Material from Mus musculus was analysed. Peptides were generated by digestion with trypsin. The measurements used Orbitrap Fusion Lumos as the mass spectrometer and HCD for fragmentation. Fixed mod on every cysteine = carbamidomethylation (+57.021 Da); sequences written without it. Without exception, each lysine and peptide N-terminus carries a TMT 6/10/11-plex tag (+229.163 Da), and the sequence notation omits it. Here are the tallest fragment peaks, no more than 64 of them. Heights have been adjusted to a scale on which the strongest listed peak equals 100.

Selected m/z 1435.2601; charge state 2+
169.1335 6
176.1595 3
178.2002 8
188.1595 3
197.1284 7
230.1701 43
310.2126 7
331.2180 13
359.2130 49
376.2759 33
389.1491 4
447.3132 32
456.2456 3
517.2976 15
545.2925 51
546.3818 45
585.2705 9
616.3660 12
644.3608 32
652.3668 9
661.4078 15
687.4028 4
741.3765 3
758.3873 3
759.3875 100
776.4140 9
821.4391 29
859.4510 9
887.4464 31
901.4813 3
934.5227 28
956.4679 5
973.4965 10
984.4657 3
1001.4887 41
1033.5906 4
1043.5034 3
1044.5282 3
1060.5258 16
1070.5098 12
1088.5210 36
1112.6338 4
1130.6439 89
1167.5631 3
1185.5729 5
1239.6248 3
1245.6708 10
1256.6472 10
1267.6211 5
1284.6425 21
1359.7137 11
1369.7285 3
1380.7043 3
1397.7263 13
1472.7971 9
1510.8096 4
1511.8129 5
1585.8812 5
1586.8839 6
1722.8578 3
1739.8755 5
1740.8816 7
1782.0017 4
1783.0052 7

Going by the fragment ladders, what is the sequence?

Given a precursor m/z of 1435.2601 and a charge of 2+, the neutral mass equals 2868.506 Da.

The y ions, taken from the C-terminus, build up from water plus a proton (19.018):
y1 376.2759: +357.2581 = K(+229.16)
y2 447.3132: +71.0373 = A
y3 546.3818: +99.0686 = V
y4 661.4078: +115.0260 = D
y5 821.4391: +160.0313 = C(+57.02)
y6 934.5227: +113.0836 = L/I
y7 1033.5906: +99.0679 = V
y8 1130.6439: +97.0533 = P
y9 1245.6708: +115.0269 = D
y10 1359.7137: +114.0429 = N
y11 1472.7971: +113.0834 = L/I
y12 1585.8812: +113.0841 = L/I
y14 1782.0017: +196.1205 = a gap, perhaps P + V
The last y ion falls 1087.51 short of MH+, which corresponds to a gap, left open

b ladder as read from the N-terminus, with a proton (1.007) as the base:
b1 359.2130: +358.2057 = E with the terminal +229.16
b2 545.2925: +186.0795 = W
b3 644.3608: +99.0683 = V
b4 759.3875: +115.0267 = D
b5 887.4464: +128.0589 = Q
b6 1001.4887: +114.0423 = N
b7 1088.5210: +87.0323 = S
b8 1185.5729: +97.0519 = P
b9 1284.6425: +99.0696 = V
b10 1397.7263: +113.0838 = L/I
b11 1510.8096: +113.0833 = L/I
b13 1739.8755: +229.0659 = a gap, perhaps D + N

So the match is EWVDQNSPVLLNDPVLCDVAK, and its mass works out to 2868.510 Da. The masses do not tell L from I, so that choice is not read from the ladders.

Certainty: 99%
Peak assignments:
| m/z | ion |
|---|---|
| 169.1335 | internal PV-CO |
| 197.1284 | internal PV |
| 230.1701 | tag ion |
| 310.2126 | internal PVL |
| 331.2180 | a1 |
| 359.2130 | b1 |
| 376.2759 | y1 |
| 389.1491 | internal LCD |
| 447.3132 | y2 |
| 456.2456 | internal LLND |
| 517.2976 | a2 |
| 545.2925 | b2 |
| 546.3818 | y3 |
| 585.2705 | internal PVLCD |
| 616.3660 | a3 |
| 644.3608 | b3 |
| 652.3668 | internal PVLLND |
| 661.4078 | y4 |
| 741.3765 | b4-H2O |
| 759.3875 | b4 |
| 821.4391 | y5 |
| 859.4510 | a5 |
| 887.4464 | b5 |
| 934.5227 | y6 |
| 973.4965 | a6 |
| 984.4657 | b6-NH3 |
| 1001.4887 | b6 |
| 1033.5906 | y7 |
| 1060.5258 | a7 |
| 1070.5098 | b7-H2O |
| 1088.5210 | b7 |
| 1112.6338 | y8-H2O |
| 1130.6439 | y8 |
| 1167.5631 | b8-H2O |
| 1185.5729 | b8 |
| 1245.6708 | y9 |
| 1256.6472 | a9 |
| 1267.6211 | b9-NH3 |
| 1284.6425 | b9 |
| 1359.7137 | y10 |
| 1369.7285 | a10 |
| 1380.7043 | b10-NH3 |
| 1397.7263 | b10 |
| 1472.7971 | y11 |
| 1510.8096 | b11 |
| 1511.8129 | b11+i |
| 1585.8812 | y12 |
| 1586.8839 | y12+i |
| 1722.8578 | b13-NH3 |
| 1739.8755 | b13 |
| 1740.8816 | b13+i |
| 1782.0017 | y14 |
| 1783.0052 | y14+i |